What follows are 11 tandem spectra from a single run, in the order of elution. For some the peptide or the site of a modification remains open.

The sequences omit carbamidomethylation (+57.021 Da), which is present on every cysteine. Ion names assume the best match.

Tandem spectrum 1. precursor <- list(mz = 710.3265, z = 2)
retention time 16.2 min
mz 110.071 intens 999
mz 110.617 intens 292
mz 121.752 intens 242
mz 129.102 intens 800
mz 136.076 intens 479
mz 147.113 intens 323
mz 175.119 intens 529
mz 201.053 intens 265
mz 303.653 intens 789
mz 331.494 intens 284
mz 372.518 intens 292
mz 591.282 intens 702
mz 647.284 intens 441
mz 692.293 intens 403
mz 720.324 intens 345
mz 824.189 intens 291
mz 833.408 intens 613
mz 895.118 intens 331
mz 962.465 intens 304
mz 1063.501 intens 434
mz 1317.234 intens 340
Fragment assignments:
m/z 175.119: y1 +R
m/z 591.282: y5
m/z 720.324: y6 +E
m/z 833.408: y7 +L
m/z 962.465: y8 +E
m/z 1063.501: y9 +T
Proposed sequence: NNQTELETSNNR
ID confidence: confident, 98%
Mods: none; Theoretical neutral mass: 1418.6386 Da; Share of listed intensity explained: 31%; Cleavages seen: 6 of 11; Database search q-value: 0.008; Source protein: Zinc finger and BTB domain-containing protein 11 (ZBTB11, O95625); Species: Homo sapiens; Precursor neutral mass: 1418.638 Da

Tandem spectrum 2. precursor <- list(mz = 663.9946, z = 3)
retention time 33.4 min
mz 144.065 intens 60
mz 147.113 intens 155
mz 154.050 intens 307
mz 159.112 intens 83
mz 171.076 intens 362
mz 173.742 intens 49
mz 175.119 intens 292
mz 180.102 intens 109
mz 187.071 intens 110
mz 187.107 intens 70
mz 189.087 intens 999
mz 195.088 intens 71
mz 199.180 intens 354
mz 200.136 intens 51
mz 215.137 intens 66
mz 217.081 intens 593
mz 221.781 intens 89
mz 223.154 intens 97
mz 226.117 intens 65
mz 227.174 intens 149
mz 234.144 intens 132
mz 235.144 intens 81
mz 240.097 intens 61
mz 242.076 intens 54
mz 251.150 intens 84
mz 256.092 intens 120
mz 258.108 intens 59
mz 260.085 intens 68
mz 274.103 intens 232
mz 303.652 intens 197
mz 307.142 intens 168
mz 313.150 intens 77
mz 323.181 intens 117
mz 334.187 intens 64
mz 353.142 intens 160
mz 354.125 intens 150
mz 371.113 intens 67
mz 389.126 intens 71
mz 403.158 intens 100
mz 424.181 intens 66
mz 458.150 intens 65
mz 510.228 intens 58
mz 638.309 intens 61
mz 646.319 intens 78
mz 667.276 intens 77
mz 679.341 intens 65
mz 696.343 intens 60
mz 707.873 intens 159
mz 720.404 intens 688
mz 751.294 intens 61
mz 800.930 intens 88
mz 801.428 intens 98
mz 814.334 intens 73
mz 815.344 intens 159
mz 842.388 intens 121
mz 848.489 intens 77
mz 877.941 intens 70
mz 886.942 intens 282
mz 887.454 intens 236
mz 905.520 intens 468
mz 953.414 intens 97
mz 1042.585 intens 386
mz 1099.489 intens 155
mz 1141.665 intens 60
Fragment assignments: nothing assigned
Proposed sequence: not identified
Precursor neutral mass: 1988.962 Da

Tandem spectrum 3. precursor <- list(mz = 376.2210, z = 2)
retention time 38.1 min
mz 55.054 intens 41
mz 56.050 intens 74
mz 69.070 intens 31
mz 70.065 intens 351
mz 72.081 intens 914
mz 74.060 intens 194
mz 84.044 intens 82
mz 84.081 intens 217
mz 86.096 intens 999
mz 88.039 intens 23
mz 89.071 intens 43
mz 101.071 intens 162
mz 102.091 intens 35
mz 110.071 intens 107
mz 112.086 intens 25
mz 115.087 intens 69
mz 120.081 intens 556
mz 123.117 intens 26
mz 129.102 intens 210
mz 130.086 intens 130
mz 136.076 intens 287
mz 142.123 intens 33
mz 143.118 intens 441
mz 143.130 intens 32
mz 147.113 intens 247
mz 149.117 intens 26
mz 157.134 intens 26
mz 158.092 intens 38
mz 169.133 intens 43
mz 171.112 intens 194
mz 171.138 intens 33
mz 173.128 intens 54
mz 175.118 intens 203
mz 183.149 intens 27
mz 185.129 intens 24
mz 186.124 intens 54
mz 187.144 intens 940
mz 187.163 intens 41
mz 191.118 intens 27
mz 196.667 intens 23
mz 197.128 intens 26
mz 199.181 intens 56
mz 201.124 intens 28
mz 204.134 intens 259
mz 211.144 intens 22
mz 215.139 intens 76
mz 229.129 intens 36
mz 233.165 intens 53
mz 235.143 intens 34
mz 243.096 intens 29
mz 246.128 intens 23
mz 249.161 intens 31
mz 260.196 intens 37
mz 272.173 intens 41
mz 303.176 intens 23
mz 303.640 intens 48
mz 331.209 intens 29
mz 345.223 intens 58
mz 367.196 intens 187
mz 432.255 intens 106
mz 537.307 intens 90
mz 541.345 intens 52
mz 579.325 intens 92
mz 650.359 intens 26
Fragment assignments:
m/z 147.113: y1 +K
m/z 204.134: y2 +G
m/z 367.196: y3 +Y
m/z 537.307: y5 +GL
m/z 215.139: b2 +TL
m/z 129.102: y1-H2O
m/z 130.086: y1-NH3
m/z 186.124: y2-H2O
m/z 197.128: b2-H2O
m/z 74.060: a1
m/z 187.144: a2
m/z 143.118: LG-CO internal
m/z 171.112: LG internal
m/z 84.081: immonium K-NH3
m/z 86.096: immonium L/I
m/z 136.076: immonium Y
Proposed sequence: TLGLYGK
ID confidence: tentative, 45%
Precursor neutral mass: 750.427 Da

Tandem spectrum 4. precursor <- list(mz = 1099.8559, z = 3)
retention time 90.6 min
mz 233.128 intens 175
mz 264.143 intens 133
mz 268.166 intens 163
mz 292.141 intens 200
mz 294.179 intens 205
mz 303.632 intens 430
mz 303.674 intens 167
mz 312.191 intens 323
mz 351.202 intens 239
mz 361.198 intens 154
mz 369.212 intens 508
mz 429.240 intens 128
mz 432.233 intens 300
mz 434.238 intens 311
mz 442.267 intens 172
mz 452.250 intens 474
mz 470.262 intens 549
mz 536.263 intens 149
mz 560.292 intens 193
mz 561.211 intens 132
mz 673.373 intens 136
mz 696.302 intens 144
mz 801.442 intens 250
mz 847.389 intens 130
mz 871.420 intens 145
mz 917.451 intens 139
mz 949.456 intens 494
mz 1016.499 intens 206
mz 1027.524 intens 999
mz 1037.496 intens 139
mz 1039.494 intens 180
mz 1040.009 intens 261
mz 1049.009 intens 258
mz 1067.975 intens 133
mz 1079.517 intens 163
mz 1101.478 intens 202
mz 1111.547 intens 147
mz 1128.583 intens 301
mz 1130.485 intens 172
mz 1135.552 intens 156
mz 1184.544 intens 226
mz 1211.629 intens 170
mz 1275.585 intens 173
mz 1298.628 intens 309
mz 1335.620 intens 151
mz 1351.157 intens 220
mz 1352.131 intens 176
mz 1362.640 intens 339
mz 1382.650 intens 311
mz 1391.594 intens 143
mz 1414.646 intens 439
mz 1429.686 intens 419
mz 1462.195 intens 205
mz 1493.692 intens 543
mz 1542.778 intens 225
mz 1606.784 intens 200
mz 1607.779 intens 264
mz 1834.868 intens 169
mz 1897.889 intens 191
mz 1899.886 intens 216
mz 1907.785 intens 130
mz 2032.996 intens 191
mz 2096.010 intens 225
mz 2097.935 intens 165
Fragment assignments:
m/z 361.198: y2 +WR
m/z 432.233: y3 +A
m/z 560.292: y4 +Q
m/z 673.373: y5 +L
m/z 801.442: y6 +Q
m/z 1027.524: y8 +PE
m/z 1128.583: y9 +T
m/z 1362.640: y11 +SM(ox)
m/z 1493.692: y12 +M
m/z 1606.784: y13 +I
m/z 1897.889: y16 +PGH
m/z 949.456: y16^2
m/z 2096.010: y18 +PT
m/z 1414.646: y25^2
m/z 312.191: b3 +TPI
m/z 369.212: b4 +G
m/z 470.262: b5 +T
m/z 1184.544: b23^2
m/z 1111.547: y9-NH3
m/z 1429.686: y12-CH4SO
m/z 1542.778: y13-CH4SO
m/z 917.451: y16-CH4SO^2
m/z 1039.494: y18-H2O^2
m/z 1040.009: y18-NH3^2
m/z 294.179: b3-H2O
m/z 351.202: b4-H2O
m/z 452.250: b5-H2O
m/z 1382.650: b14-H2O
m/z 442.267: a5
m/z 268.166: PIG internal
m/z 292.141: PGH internal
m/z 536.263: PGHIM internal
m/z 561.211: PAM(ox)NM internal
m/z 1607.779: y13 iso1
Proposed sequence: TPIGTPAM(ox)NMATPTPGHIMSM(ox)TPEQLQAWR
ID confidence: tentative, 50%
Competing matches: TPIGTPAMNM(ox)ATPTPGHIMSM(ox)TPEQLQAWR - tentative, 45%
The doubt is over which residue is modified.
Source protein: Splicing factor 3B subunit 1 (SF3B1, O75533); Species: Homo sapiens; Precursor neutral mass: 3296.546 Da

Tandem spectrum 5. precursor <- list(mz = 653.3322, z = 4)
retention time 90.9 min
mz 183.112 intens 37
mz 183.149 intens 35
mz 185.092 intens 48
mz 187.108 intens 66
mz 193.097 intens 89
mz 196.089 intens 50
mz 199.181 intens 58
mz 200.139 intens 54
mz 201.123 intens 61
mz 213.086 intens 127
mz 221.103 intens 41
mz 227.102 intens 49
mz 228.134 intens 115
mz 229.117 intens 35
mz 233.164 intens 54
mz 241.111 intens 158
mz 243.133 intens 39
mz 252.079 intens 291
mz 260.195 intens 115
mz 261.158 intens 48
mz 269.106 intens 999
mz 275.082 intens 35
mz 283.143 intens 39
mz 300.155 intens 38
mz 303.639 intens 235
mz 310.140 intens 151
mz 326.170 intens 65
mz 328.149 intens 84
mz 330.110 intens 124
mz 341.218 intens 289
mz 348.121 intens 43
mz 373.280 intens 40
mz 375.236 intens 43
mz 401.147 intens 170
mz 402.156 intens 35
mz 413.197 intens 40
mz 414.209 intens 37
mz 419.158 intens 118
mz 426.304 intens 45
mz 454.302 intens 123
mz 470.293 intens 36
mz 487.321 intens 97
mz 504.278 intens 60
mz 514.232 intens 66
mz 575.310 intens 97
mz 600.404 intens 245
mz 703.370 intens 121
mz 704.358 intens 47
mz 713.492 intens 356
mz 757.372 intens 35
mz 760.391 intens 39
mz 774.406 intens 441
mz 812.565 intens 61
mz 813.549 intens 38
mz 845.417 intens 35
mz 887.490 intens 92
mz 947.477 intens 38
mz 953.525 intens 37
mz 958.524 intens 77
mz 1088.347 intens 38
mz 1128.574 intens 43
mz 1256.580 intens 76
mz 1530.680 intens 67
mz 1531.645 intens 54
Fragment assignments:
m/z 260.195: y2 +LK
m/z 373.280: y3 +L
m/z 487.321: y4 +N
m/z 600.404: y5 +I
m/z 713.492: y6 +L
m/z 812.565: y7 +V
m/z 269.106: b2 +MH
m/z 470.293: y4-NH3
m/z 241.111: a2
m/z 326.170: PDL internal
m/z 341.218: LIN internal
m/z 454.302: LINL internal
Proposed sequence: MHPDLSPHLHTEECNVLINLLK
ID confidence: fairly confident, 90%
Mods: only the fixed ones; Theoretical neutral mass: 2609.3094 Da; Share of listed intensity explained: 39%; Cleavages seen: 7 of 21; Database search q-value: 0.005; Source protein: COX assembly mitochondrial protein 2 homolog (CMC2, Q9NRP2); Species: Homo sapiens; Precursor neutral mass: 2609.300 Da

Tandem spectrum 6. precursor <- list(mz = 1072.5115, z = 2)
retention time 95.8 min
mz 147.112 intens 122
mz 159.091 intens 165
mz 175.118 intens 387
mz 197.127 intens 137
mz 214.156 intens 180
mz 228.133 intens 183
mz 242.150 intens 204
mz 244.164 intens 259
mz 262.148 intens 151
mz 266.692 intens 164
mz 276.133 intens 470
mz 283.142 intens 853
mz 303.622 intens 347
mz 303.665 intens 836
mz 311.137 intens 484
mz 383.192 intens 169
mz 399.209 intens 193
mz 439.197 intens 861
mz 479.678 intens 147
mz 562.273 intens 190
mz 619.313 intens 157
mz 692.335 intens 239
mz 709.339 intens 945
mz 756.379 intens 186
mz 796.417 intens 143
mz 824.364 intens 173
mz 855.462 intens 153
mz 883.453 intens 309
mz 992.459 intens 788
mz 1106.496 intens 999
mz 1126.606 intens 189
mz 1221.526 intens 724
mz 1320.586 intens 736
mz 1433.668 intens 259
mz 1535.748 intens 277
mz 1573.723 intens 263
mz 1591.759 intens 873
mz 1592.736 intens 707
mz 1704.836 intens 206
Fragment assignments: nothing assigned
Proposed sequence: unassigned
Precursor neutral mass: 2143.008 Da

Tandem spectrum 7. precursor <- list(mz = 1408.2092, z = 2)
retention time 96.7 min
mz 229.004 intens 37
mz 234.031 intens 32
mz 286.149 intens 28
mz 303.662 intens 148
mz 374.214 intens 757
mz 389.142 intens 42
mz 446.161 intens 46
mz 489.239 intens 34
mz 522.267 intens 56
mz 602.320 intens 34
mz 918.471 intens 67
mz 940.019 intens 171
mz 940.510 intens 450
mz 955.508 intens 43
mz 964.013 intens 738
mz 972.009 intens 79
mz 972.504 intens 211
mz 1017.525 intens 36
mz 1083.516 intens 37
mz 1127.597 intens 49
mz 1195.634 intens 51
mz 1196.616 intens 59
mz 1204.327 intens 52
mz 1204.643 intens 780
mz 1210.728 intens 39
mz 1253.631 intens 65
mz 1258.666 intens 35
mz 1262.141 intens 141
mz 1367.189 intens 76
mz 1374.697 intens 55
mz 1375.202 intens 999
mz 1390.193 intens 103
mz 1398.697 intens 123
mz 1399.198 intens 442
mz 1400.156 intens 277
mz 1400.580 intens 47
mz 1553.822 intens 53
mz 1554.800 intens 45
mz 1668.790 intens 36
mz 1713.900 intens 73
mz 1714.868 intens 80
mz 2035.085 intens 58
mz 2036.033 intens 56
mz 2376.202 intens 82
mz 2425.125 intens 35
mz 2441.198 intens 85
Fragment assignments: nothing assigned
Proposed sequence: no reliable match
Precursor neutral mass: 2814.404 Da

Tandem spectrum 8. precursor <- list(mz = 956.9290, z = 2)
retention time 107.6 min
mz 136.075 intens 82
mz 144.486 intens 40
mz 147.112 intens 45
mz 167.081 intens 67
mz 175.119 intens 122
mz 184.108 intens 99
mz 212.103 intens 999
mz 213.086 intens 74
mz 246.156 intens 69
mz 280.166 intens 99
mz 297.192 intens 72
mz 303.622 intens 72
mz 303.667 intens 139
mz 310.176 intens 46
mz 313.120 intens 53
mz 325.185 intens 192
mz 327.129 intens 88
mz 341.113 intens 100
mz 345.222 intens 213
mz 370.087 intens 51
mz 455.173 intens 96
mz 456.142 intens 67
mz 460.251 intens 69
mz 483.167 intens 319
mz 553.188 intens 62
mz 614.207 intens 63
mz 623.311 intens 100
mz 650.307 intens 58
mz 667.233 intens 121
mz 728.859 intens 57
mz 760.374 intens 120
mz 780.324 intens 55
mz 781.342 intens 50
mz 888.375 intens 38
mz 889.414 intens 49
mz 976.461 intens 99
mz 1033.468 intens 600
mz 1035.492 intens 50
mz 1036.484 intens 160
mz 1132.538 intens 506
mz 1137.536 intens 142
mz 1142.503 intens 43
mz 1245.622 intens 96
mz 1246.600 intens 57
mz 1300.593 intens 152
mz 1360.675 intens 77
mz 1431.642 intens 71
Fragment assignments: nothing assigned
Proposed sequence: unknown
Precursor neutral mass: 1911.843 Da

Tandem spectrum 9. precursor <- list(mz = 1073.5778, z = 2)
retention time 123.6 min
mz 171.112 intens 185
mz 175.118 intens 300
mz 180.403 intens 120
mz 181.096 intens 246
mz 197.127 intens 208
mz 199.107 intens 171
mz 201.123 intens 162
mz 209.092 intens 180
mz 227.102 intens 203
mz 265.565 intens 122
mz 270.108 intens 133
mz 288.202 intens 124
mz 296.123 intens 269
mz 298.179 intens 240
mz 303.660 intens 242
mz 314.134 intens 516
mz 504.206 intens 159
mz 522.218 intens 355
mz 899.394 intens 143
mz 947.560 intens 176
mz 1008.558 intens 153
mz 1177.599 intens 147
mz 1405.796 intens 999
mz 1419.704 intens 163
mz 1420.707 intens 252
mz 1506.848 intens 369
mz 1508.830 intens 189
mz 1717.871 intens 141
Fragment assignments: nothing assigned
Proposed sequence: none found
Precursor neutral mass: 2145.141 Da

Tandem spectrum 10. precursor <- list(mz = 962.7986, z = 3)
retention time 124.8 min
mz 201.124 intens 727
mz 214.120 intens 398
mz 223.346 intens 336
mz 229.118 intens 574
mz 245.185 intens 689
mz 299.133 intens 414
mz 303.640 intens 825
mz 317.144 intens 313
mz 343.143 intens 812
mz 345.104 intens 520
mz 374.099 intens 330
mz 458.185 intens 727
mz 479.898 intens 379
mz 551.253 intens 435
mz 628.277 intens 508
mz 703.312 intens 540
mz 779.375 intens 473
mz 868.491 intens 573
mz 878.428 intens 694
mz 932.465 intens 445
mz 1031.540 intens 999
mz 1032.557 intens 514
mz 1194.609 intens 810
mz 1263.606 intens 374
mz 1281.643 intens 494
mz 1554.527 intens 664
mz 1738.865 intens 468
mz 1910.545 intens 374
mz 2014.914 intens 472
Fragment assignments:
m/z 245.185: y2 +LI
m/z 868.491: b7
m/z 1031.540: b8 +Y
m/z 1194.609: b9 +Y
m/z 1281.643: b10 +S
m/z 1738.865: b14
m/z 2014.914: b16 +EM(ox)
m/z 299.133: STQ-H2O internal
m/z 317.144: STQ internal
m/z 343.143: PMN internal
m/z 628.277: PMNVAD internal
Proposed sequence: ILRDIEQYYSTQIDEM(ox)PMNVADLI
ID confidence: tentative, 50%
Competing matches: ILRDIEQYYSTQIDEMPM(ox)NVADLI - tentative, 40%
The doubt is over which residue is modified.
Source protein: Eukaryotic initiation factor 4A-III (EIF4A3, P38919); Species: Homo sapiens; Precursor neutral mass: 2885.374 Da

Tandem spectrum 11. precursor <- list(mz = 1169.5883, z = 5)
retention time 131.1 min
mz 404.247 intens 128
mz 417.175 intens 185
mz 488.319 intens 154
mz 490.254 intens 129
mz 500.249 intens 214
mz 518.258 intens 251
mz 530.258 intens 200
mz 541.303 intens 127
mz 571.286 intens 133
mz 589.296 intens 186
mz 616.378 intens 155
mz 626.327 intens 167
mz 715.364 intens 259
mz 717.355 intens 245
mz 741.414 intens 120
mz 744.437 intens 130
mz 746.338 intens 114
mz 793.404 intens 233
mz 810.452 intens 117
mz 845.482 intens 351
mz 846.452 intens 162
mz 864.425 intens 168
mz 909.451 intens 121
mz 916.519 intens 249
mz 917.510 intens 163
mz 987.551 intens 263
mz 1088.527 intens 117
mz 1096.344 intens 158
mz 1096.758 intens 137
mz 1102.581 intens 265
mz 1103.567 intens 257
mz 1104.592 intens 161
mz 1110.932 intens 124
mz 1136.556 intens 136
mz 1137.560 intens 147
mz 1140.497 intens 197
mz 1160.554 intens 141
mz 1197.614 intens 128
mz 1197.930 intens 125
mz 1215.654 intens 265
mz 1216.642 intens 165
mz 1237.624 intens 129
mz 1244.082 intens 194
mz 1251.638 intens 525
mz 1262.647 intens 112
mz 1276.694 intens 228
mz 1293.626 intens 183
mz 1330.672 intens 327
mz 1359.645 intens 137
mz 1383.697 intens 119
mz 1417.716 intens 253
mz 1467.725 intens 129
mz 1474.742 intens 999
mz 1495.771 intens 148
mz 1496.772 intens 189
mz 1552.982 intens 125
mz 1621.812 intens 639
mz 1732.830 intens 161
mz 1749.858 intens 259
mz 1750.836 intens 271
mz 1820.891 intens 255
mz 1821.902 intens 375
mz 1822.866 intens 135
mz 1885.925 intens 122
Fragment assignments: nothing assigned
Proposed sequence: unassigned
Precursor neutral mass: 5842.905 Da
Seems to contain ions of: EVAAFAQFGSDLDAATQQLLSR, 2+, precursor 1169.59. Ions: y4 488.319, b5 518.258, b6 589.296, y5 616.378, b7 717.355, y6 744.437, y7 845.482, b8 864.425, y8 916.519, y9 987.551, y10 1102.581, y14 1474.742, y15 1621.812

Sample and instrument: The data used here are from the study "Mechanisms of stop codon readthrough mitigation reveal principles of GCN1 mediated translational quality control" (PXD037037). The study covers Caenorhabditis elegans and Homo sapiens. The peptides come from proteins digested with trypsin. Acquisition: HCD on Q Exactive HF.